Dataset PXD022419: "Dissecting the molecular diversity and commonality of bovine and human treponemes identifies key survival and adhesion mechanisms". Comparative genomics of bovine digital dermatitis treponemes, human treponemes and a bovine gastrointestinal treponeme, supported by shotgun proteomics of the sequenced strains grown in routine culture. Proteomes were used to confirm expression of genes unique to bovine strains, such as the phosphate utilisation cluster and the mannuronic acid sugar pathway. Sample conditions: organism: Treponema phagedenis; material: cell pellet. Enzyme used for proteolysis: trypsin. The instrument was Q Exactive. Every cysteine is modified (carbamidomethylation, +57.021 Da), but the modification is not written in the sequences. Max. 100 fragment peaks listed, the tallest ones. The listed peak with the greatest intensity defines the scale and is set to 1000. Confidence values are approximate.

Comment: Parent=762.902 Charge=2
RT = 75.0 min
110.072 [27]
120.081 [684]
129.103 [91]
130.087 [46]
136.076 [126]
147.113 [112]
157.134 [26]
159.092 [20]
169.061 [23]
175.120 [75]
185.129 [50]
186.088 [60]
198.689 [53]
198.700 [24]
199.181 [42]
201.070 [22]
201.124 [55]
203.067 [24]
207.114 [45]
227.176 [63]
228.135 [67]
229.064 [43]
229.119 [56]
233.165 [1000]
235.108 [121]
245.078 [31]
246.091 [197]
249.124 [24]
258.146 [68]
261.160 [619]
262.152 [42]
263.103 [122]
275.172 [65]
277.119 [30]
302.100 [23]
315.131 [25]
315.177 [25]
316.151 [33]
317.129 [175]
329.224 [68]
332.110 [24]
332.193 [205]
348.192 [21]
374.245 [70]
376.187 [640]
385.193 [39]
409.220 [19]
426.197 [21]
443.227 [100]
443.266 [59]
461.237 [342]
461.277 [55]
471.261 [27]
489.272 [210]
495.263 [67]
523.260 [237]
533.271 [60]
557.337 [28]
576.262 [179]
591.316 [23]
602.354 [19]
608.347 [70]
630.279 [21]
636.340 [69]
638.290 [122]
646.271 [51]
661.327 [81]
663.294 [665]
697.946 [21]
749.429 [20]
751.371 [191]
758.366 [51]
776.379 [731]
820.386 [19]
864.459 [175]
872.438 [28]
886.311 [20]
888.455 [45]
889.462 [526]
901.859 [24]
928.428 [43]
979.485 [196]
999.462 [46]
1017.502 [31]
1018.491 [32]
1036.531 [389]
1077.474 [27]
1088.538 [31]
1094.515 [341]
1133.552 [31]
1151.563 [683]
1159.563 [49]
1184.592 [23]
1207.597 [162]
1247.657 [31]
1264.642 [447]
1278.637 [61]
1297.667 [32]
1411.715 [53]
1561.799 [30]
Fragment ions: y1 = 147.113 | y2 = 275.172 | y3 = 332.193 | y4 = 461.237 | y5 = 576.262 | y6 = 663.294 | y7 = 776.379 | y8 = 889.462 | y9 = 1036.531 | y10 = 1151.563 | y11 = 1264.642 | y12 = 1411.715 | b2 = 261.160 | b3 = 374.245 | b4 = 489.272 | b5 = 636.340 | b6 = 749.429 | y1-H2O = 129.103 | y1-NH3 = 130.087 | y2-NH3 = 258.146 | y4-H2O = 443.227 | y6-NH3 = 646.271 | y7-H2O = 758.366 | y8-NH3 = 872.438 | y10-H2O = 1133.552 | b4-H2O = 471.261 | a2 = 233.165 | a4 = 461.277 | a5 = 608.347 | internal-GQ = 186.088 | internal-LL-CO = 199.181 | internal-LS = 201.124 | internal-SD = 203.067 | internal-LL = 227.176 | internal-ID = 229.119 | internal-DF-CO = 235.108 | internal-DE = 245.078 | internal-DF = 263.103 | internal-DEG = 302.100 | internal-EGQ = 315.131 | internal-LSD = 316.151 | internal-SDE = 332.110 | internal-FID = 376.187 | imm(F) = 120.081
Peptide candidates: {"IFIDFLLSDEGQK": 0.99}
Modified residues: none | Molecular formula: C71H109N15O22 | Matched intensity: 71% | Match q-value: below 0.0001 | Measured neutral mass: 1523.789 Da | Residues the ladder does not order: none
Probably mixed in: MNALDDLIDNFSR, 2+, precursor 762.36. Ions: y1 = 175.120 | b2 = 246.091 | y2 = 262.152 | b3 = 317.129 | y3 = 409.220 | y4 = 523.260 | y5 = 638.290 | y6 = 751.371 | y7 = 864.459 | y8 = 979.485 | y9 = 1094.515 | y10 = 1207.597 | y11 = 1278.637